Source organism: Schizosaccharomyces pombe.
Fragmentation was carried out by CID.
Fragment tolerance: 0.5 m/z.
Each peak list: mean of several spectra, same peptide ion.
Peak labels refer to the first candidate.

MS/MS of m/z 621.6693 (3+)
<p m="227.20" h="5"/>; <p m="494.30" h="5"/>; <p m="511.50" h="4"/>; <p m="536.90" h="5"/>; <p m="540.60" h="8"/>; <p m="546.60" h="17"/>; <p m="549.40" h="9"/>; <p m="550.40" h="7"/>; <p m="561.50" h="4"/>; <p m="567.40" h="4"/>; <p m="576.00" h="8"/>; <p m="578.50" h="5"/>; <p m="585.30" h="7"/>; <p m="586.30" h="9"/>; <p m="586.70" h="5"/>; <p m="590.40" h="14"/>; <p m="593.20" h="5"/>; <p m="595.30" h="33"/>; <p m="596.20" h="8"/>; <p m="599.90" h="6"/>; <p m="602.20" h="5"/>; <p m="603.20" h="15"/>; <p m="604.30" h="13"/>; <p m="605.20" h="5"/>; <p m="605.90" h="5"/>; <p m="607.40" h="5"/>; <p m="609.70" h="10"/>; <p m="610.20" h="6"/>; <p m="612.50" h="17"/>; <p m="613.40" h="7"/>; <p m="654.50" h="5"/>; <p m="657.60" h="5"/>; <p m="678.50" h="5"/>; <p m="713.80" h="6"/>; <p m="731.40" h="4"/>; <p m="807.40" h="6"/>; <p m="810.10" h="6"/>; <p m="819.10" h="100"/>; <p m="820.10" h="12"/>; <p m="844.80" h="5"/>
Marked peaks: 227.20 = b2, 511.50 = y8++, 576.00 = y9++, 678.50 = y5, 807.40 = y6, 819.10 = y13++
Match: LIPIIYETLEQM[+15.9949]DLR 90%
PTMs: oxidation on M12
Molecular formula: C84H139N19O26S
Monoisotopic mass: 1861.9859 Da
Bonds covered: 5 of 14
Protein: Nucleoporin nup124 (nup124, Q09904)
Location: 278-292
Taxon: Schizosaccharomyces pombe